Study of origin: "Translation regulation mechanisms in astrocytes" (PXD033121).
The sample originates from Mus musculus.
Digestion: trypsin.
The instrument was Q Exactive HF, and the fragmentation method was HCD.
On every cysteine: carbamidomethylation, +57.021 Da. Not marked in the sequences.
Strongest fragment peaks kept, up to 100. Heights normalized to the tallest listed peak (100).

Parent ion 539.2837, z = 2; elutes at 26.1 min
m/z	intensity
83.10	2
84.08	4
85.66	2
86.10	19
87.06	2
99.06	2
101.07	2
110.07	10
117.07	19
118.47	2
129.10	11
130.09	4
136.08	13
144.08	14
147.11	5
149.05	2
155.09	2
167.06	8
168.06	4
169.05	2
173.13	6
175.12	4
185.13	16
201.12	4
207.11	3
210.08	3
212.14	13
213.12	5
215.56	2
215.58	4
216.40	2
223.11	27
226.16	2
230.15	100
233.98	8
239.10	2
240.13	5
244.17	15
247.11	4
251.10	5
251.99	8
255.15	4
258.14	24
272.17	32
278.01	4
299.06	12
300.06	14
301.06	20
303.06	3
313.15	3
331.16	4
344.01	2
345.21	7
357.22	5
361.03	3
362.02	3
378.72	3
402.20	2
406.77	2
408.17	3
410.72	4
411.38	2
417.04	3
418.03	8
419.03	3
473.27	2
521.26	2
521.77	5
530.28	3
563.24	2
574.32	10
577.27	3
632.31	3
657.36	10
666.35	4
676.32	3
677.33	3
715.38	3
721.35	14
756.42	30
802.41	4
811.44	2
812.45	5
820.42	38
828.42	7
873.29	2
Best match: GSIVM(+15.99)TQTPK
Conf.: confident, 99%
PTMs: oxidation on M5 | Bonds covered: 7 of 9 | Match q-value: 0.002 | Neutral mass: 1076.553 Da | Residues the ladder does not order: G1-I3
Interpreted peaks:
147.11	y1 +K
244.17	y2 +P
345.21	y3 +T
473.27	y4 +Q
574.32	y5 +T
721.35	y6 +M(+15.99)
820.42	y7 +V
410.72	y7^2
258.14	b3 +GSI
357.22	b4 +V
129.10	y1-18
130.09	y1-17
226.16	y2-18
657.36	y6-64
756.42	y7-64
802.41	y7-18
378.72	y7-64^2
402.20	y7-17^2
240.13	b3-18
117.07	a2
230.15	a3
530.28	parent-18^2
173.13	int. SI-28
201.12	int. SI
247.11	int. VM(+15.99)
313.15	int. TQT-18
331.16	int. TQT
84.08	immonium K-17
86.10	immonium L/I
101.07	immonium Q